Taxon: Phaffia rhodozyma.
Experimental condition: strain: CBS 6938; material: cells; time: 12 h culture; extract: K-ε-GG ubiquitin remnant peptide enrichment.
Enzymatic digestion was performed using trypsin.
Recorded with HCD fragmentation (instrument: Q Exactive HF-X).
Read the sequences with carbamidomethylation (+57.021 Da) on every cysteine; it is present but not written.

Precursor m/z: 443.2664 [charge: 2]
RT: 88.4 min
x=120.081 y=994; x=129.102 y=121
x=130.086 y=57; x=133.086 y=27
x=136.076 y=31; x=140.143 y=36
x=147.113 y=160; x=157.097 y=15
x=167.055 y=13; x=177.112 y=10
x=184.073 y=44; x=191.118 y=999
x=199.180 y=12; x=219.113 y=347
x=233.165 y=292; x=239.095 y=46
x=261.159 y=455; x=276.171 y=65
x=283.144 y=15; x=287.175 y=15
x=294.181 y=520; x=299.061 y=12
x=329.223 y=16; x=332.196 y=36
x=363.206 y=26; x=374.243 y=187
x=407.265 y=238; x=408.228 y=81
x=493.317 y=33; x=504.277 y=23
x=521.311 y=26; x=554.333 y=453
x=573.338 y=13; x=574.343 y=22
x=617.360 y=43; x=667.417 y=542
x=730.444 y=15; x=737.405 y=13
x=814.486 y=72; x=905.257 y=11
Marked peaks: 147.11 = y(1); 294.18 = y(2); 407.27 = y(3); 554.33 = y(4); 667.42 = y(5); 814.49 = y(6); 219.11 = b(2); 332.20 = b(3); 129.10 = y(1)-H2O; 130.09 = y(1)-NH3; 276.17 = y(2)-H2O; 574.34 = b(5)-H2O; 191.12 = a(2); 233.17 = internal FI-CO; 261.16 = internal FI; 374.24 = internal IFL; 408.23 = internal FIF; 521.31 = internal FIFL; 120.08 = imm. F
Match: AFIFLFK, 99%
Mods: none
Formula: C48H68N8O8
Calculated mass: 884.5160 Da
Precursor error: +2.5 ppm
Bond coverage: 6 of 6
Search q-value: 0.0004
Source protein: Ubiquitin carboxyl-terminal hydrolase (A0A0F7SNB4)
Organism: Phaffia rhodozyma
Precursor neutral mass: 884.518 Da
Order not shown by the fragments: none